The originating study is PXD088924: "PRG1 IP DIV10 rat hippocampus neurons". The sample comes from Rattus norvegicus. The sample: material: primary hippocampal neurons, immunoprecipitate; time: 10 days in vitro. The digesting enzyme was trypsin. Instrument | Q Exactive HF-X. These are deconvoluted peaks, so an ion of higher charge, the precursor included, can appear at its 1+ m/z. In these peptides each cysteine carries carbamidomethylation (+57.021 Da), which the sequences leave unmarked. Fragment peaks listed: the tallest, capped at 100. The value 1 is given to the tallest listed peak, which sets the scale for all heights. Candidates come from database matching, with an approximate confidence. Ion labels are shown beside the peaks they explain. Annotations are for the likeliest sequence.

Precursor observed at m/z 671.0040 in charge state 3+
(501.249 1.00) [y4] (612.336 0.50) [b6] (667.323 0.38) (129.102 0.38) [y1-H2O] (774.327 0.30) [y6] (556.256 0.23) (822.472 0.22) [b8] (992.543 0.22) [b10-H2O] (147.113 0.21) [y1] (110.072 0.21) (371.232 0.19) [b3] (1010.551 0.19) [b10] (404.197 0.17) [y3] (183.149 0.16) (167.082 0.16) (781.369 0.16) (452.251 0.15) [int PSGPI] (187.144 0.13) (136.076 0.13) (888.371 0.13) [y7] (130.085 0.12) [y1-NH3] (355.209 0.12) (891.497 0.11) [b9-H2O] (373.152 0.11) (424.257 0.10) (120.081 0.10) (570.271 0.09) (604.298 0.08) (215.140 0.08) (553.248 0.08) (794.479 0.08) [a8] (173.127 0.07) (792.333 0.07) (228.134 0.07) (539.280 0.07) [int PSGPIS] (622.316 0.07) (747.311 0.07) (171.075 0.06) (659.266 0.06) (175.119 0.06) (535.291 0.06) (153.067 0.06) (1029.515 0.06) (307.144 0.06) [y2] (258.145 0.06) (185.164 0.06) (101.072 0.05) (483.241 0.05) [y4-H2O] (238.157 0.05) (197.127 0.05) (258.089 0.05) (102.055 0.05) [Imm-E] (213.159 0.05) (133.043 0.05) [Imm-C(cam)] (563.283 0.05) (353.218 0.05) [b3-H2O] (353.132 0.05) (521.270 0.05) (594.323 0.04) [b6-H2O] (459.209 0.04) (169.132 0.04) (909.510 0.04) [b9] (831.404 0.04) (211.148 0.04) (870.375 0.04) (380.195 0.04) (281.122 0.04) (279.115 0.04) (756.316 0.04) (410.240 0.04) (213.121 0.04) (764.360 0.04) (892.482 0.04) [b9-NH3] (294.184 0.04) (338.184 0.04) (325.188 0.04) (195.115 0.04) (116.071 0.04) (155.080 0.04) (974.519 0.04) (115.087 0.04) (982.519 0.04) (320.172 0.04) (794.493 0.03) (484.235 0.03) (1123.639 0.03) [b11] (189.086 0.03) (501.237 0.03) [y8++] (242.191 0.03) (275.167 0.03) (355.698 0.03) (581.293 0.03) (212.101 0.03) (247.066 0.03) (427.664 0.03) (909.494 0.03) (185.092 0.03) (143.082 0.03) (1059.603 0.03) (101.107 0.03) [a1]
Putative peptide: KLEPSGPISTINP[+15.9949]CPPCK, likely, 75%
Observed mass: 2009.990 Da